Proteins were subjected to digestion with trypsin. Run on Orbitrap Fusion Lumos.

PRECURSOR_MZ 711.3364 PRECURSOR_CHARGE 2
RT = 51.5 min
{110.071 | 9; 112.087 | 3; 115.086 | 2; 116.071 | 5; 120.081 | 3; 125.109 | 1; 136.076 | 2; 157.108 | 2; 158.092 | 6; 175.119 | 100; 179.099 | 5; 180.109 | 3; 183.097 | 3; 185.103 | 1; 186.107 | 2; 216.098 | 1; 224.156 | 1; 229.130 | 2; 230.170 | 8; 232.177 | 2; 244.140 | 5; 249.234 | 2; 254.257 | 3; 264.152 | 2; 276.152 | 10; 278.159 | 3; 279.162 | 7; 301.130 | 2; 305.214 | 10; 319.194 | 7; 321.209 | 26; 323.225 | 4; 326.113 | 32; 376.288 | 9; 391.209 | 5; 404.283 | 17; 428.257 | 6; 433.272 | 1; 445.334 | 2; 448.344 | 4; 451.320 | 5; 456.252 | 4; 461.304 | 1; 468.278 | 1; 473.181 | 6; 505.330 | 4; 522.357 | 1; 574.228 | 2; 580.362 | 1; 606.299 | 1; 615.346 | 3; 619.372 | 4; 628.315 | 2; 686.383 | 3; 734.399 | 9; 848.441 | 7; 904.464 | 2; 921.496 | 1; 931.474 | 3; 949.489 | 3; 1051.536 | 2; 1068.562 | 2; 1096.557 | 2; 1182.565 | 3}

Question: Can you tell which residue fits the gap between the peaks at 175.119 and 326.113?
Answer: The match is cysteine (C) with trioxidation: gap 150.994, residue mass 150.994.

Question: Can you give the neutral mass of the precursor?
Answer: Multiplying (m/z − 1.00728) by 2 gives a neutral mass of 1420.658 Da.

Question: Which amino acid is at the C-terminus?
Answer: The residue is arginine (R).

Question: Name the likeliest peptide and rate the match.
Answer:
1. (+304.21)-VTNDNTFC(+47.98)R	0.90

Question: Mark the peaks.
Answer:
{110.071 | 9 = ?; 112.087 | 3 = imm R-NH3; 115.086 | 2 = ?; 116.071 | 5 = ?; 120.081 | 3 = imm F; 125.109 | 1 = ?; 136.076 | 2 = ?; 157.108 | 2 = y1-H2O; 158.092 | 6 = y1-NH3; 175.119 | 100 = y1; 179.099 | 5 = ?; 180.109 | 3 = ?; 183.097 | 3 = ?; 185.103 | 1 = ?; 186.107 | 2 = ?; 216.098 | 1 = TN internal; 224.156 | 1 = ?; 229.130 | 2 = ?; 230.170 | 8 = ?; 232.177 | 2 = ?; 244.140 | 5 = ?; 249.234 | 2 = ?; 254.257 | 3 = ?; 264.152 | 2 = ?; 276.152 | 10 = ?; 278.159 | 3 = ?; 279.162 | 7 = ?; 301.130 | 2 = ?; 305.214 | 10 = whole tag; 319.194 | 7 = ?; 321.209 | 26 = ?; 323.225 | 4 = ?; 326.113 | 32 = y2; 376.288 | 9 = a1; 391.209 | 5 = ?; 404.283 | 17 = b1; 428.257 | 6 = ?; 433.272 | 1 = ?; 445.334 | 2 = ?; 448.344 | 4 = ?; 451.320 | 5 = ?; 456.252 | 4 = ?; 461.304 | 1 = ?; 468.278 | 1 = ?; 473.181 | 6 = y3; 505.330 | 4 = b2; 522.357 | 1 = ?; 574.228 | 2 = y4; 580.362 | 1 = ?; 606.299 | 1 = ?; 615.346 | 3 = ?; 619.372 | 4 = b3; 628.315 | 2 = ?; 686.383 | 3 = ?; 734.399 | 9 = b4; 848.441 | 7 = b5; 904.464 | 2 = ?; 921.496 | 1 = a6; 931.474 | 3 = b6-H2O; 949.489 | 3 = b6; 1051.536 | 2 = ?; 1068.562 | 2 = a7; 1096.557 | 2 = b7; 1182.565 | 3 = ?}

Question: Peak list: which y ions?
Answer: y1, y2, y3 and y4.

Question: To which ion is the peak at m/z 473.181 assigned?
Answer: Identity of m/z 473.181: y3 - the last 3 residues (FCR), charge 1+.

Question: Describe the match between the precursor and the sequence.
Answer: +0.4 ppm, based on a calculated m/z of 711.3361.